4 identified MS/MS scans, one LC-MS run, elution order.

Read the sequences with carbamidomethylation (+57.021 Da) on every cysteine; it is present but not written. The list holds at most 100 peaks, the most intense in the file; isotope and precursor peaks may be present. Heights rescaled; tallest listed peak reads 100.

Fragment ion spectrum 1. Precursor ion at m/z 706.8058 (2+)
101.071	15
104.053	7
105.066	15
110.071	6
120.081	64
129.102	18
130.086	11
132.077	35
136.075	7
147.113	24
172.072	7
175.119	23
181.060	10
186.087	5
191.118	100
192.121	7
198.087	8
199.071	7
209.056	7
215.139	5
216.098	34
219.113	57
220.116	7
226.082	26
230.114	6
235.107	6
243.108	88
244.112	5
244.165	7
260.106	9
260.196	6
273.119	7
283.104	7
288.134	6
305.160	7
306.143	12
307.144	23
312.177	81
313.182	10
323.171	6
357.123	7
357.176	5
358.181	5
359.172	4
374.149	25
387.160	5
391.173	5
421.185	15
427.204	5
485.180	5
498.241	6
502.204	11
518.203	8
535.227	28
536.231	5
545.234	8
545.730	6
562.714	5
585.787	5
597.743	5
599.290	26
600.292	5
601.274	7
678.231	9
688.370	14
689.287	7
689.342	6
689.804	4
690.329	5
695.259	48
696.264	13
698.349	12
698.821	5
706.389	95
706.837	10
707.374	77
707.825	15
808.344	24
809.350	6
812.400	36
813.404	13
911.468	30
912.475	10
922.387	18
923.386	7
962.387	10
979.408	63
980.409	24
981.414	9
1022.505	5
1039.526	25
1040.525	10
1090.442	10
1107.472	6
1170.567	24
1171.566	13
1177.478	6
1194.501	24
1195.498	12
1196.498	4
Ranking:
#1 AFSQGNLCNNCK | high
Calculated monoisotopic mass: 1411.5973 Da | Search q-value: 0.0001
Matched peaks: imm. Q at 101.071, imm. F at 120.081, y1-H2O+ at 129.102, y1-NH3+ at 130.086, y1+ at 147.113, internal GN at 172.072, internal QG at 186.087, a2+ at 191.118, a2+ M+1 at 192.121, internal SQ-H2O at 198.087, internal SQ at 216.098, b2+ at 219.113, b2+ M+1 at 220.116, internal FS at 235.107, internal SQG at 273.119, b3-H2O+ at 288.134, b3+ at 306.143, y2+ at 307.144, internal SQGN at 387.160, y3+ at 421.185, internal NLCN at 502.204, y4-NH3+ at 518.203, y4+ at 535.227, y4+ M+1 at 536.231, y5-NH3+ at 678.231, y5+ at 695.259, y5+ M+1 at 696.264, y6+ at 808.344, y6+ M+1 at 809.350, y7+ at 922.387, y7+ M+1 at 923.386, y8-NH3+ at 962.387, y8+ at 979.408, y8+ M+1 at 980.409, y8+ M+2 at 981.414, y9-NH3+ at 1090.442, y9+ at 1107.472, y10-NH3+ at 1177.478, y10+ at 1194.501, y10+ M+1 at 1195.498, y10+ M+2 at 1196.498

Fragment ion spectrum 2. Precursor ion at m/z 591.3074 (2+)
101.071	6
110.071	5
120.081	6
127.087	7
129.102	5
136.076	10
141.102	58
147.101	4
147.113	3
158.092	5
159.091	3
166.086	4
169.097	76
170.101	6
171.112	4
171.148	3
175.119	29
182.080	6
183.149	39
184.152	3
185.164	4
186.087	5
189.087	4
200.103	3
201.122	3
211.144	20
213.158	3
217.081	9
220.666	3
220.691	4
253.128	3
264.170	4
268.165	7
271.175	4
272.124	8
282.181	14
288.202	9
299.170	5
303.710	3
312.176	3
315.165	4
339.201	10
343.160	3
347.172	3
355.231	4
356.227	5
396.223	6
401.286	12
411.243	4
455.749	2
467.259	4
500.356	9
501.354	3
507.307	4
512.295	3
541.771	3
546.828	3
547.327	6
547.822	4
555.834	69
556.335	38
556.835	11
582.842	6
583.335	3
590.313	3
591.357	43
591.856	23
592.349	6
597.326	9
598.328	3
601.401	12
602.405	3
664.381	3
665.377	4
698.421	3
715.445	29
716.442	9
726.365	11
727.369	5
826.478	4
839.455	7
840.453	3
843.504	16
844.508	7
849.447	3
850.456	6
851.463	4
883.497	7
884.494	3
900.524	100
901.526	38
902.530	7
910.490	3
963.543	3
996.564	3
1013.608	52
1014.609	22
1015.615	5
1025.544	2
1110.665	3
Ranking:
#1 VGDALEWVHR | fairly high
Calculated monoisotopic mass: 1180.5989 Da | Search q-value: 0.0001 | Organism: Arabidopsis thaliana
Matched peaks: imm. H at 110.071, a2+ at 129.102, y1-NH3+ at 158.092, imm. W at 159.091, y1+ at 175.119, b3+ at 272.124, y2+ at 312.176, a4+ at 315.165, b4+ at 343.160, y3+ at 411.243, y7++ at 455.749, y9++ at 541.771, y4+ at 597.326, y4+ M+1 at 598.328, y5+ at 726.365, y5+ M+1 at 727.369, y6+ at 839.455, y6+ M+1 at 840.453, y7+ at 910.490
Probable co-eluting peptide: APLGQNTVLLR [z=2] - b2+ at 169.097, b3+ at 282.181, y2+ at 288.202, b4+ at 339.201, y3+ at 401.286, b5+ at 467.259, y4+ at 500.356, y5+ at 601.401, y6+ at 715.445, y7+ at 843.504, y8+ at 900.524, y9+ at 1013.608, y10+ at 1110.665

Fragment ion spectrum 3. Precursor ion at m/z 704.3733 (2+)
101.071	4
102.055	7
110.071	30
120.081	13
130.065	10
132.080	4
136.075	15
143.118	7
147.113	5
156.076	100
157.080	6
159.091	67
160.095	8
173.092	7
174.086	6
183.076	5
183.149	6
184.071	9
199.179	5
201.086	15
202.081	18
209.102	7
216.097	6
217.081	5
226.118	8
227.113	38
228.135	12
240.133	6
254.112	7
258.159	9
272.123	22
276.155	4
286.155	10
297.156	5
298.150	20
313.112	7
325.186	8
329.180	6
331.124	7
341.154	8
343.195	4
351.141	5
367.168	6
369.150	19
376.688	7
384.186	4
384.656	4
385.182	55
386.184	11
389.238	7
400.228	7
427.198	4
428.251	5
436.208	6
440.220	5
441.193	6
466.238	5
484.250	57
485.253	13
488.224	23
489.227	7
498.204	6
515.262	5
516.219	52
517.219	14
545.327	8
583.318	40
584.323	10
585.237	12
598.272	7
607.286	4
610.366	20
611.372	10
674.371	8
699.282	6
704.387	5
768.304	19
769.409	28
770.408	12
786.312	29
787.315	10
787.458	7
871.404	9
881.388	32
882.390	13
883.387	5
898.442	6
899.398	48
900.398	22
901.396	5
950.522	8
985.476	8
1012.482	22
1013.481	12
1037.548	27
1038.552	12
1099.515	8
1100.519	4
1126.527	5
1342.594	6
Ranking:
#1 EAAVSYLEGVIEK | fairly high
Calculated monoisotopic mass: 1406.7293 Da | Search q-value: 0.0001
Matched peaks: a1+ at 102.055, imm. Y at 136.075, y1+ at 147.113, a2+ at 173.092, b2-H2O+ at 183.076, b2+ at 201.086, b3-H2O+ at 254.112, b3+ at 272.123, y2+ at 276.155, y3+ at 389.238, y5+ at 545.327, y6+ at 674.371, y7+ at 787.458, y8+ at 950.522, y9+ at 1037.548, y9+ M+1 at 1038.552

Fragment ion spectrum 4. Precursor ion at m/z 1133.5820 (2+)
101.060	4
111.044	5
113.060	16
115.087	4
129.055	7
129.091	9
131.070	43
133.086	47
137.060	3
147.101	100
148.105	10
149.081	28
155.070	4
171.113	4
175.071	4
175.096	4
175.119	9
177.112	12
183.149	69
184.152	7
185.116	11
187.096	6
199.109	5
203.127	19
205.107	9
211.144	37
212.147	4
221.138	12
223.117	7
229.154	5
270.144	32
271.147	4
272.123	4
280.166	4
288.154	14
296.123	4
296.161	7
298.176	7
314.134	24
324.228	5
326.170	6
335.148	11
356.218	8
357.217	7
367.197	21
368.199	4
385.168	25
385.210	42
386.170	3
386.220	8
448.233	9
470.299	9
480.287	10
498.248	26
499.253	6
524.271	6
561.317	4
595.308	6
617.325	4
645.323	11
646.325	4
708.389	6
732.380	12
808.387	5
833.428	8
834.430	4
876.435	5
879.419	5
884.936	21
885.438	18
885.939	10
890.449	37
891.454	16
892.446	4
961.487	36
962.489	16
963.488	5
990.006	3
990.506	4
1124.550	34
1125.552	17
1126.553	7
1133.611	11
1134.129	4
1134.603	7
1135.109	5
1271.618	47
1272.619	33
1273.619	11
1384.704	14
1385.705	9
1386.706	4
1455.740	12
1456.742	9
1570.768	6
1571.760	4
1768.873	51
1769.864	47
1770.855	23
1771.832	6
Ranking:
#1 SSLPIPTDAIFYAGTGNLLCR | high
Calculated monoisotopic mass: 2265.1464 Da | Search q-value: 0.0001
Matched peaks: b2+ at 175.071, y1+ at 175.119, b3-H2O+ at 270.144, b3-H2O+ M+1 at 271.147, internal SLP-H2O at 280.166, b3+ at 288.154, internal PTD-H2O at 296.123, internal SLP at 298.176, internal PTD at 314.134, internal LPI at 324.228, y2+ at 335.148, b4-H2O+ at 367.197, b4-H2O+ M+1 at 368.199, internal PTDA at 385.168, b4+ at 385.210, internal PTDA M+1 at 386.170, y3+ at 448.233, internal PIPTD at 524.271, y4+ at 561.317, internal PIPTDA at 595.308, internal PTDAIF at 645.323, internal PTDAIF M+1 at 646.325, y6+ at 732.380, y7+ at 833.428, y7+ M+1 at 834.430, y16++ at 884.936, y16++ M+1 at 885.438, y16++ M+2 at 885.939, y8+ at 890.449, y8+ M+1 at 891.454, y9+ at 961.487, y9+ M+1 at 962.489, y9+ M+2 at 963.488, y18++ at 990.006, y18++ M+1 at 990.506, y10+ at 1124.550, y10+ M+1 at 1125.552, y10+ M+2 at 1126.553, y11+ at 1271.618, y11+ M+1 at 1272.619, y11+ M+2 at 1273.619, y12+ at 1384.704, y12+ M+1 at 1385.705, y12+ M+2 at 1386.706, y13+ at 1455.740, y13+ M+1 at 1456.742, y14+ at 1570.768, y14+ M+1 at 1571.760, y16+ at 1768.873, y16+ M+1 at 1769.864, y16+ M+2 at 1770.855

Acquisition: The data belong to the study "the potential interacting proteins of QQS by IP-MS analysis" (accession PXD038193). The sample analysed here came from Arabidopsis thaliana. Anthers at flower stages 12-15 were collected; proteins were immunoprecipitated via the FLAG or GFP tag and analysed by LC-MS/MS on an LTQ instrument. Conditions of this sample: material: anthers; time: flower stage 12-15; genotype: QQS overexpression (35S:QQS-GFP); extract: anti-GFP immunoprecipitation. Peptides were generated by digestion with trypsin. MS2 spectra: HCD, acquired on LTQ.